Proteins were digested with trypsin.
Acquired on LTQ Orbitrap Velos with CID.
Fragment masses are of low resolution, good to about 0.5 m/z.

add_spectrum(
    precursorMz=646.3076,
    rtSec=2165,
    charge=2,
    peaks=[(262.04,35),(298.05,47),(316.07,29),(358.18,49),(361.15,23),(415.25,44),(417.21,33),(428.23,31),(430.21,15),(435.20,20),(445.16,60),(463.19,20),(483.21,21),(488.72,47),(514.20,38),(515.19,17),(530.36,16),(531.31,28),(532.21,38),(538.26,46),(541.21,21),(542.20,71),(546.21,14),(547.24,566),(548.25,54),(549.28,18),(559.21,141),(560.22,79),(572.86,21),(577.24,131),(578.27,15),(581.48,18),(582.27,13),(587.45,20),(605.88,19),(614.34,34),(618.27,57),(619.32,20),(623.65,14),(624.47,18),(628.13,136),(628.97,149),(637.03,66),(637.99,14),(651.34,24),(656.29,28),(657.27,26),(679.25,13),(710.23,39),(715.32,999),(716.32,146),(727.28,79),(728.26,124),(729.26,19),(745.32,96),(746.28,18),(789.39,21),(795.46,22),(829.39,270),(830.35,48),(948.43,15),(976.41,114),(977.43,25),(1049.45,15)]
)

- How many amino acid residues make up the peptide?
  Number of residues: 11.

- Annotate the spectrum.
  547.24 (y4) | 618.27 (y5) | 715.32 (y6) | 358.18 (y6^2) | 829.39 (y7) | 415.25 (y7^2) | 976.41 (y8) | 488.72 (y8^2) | 538.26 (y9^2) | 316.07 (b3) | 463.19 (b4) | 577.24 (b5) | 745.32 (b7) | 298.05 (b3-H2O) | 445.16 (b4-H2O) | 559.21 (b5-H2O) | 656.29 (b6-H2O) | 727.28 (b7-H2O) | 728.26 (b7-NH3) | 435.20 (a4) | 548.25 (y4+i) | 578.27 (b5+i) | 619.32 (y5+i) | 716.32 (y6+i) | 729.26 (b7-NH3+i) | 746.28 (b7+i) | 830.35 (y7+i) | 977.43 (y8+i)

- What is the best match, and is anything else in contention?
  ESVFNPAPQM(ox)R
Estimated confidence: very high, 99%
Alternatives: none in contention

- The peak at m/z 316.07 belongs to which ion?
  The ion b3 gives the peak at m/z 316.07; it corresponds to the first 3 residues (ESV), charge 1+.

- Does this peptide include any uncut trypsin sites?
  No.